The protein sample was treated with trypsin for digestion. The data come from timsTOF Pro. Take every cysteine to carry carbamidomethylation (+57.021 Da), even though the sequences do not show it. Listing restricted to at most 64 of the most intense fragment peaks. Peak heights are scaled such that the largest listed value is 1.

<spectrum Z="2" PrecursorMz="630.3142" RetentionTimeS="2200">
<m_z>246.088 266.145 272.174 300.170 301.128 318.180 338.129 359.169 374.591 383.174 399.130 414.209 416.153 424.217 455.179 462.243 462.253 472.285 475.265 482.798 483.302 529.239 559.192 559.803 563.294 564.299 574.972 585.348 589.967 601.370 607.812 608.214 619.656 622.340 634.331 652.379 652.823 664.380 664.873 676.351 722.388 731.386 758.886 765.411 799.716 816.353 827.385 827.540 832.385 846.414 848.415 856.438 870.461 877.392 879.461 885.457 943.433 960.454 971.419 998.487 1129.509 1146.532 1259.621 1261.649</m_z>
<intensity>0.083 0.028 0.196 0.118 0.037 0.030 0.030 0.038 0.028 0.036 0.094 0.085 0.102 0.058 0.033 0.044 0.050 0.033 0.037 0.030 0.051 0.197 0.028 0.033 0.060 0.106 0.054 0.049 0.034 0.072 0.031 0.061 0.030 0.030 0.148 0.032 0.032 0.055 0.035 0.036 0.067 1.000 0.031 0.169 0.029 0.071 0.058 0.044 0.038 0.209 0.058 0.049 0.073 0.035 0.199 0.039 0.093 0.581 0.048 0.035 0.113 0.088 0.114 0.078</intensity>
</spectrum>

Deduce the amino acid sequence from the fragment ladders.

The precursor ion (m/z 630.3142, charge 2+) has a neutral mass of 1258.614 Da.

y ladder, starting at 19.018 for water plus a proton, read from the C-terminus:
y? 462.253: +443.235 = an open gap
y? 563.294: +101.041 = T
y? 634.331: +71.037 = A
y? 731.386: +97.055 = P
y? 846.414: +115.028 = D
y? 960.454: +114.040 = N
y? 1146.532: +186.078 = W
Step from the last y ion to MH+: 113.09 = L/I

Reading the b ions from the N-terminus, with a proton (1.007) as the start:
b2 300.170: +299.163 = a gap consistent with L/I + W
b3 414.209: +114.039 = N
b4 529.239: +115.030 = D

From these steps alone: LWNDPAT{443.235}. L is written for L/I.

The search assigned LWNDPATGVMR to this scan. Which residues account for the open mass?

443.235: GVMR, 443.231 by calculation
Peptide mass: 1258.613 Da (calculated).

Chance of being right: 99%
Annotation: 272.174 is a2; 300.170 is b2; 301.128 is int WN; 414.209 is b3; 416.153 is int WND; 462.253 is y4; 529.239 is b4; 563.294 is y5; 634.331 is y6; 731.386 is y7; 846.414 is y8; 943.433 is y9-17; 960.454 is y9; 1129.509 is y10-17; 1146.532 is y10; 1259.621 is precursor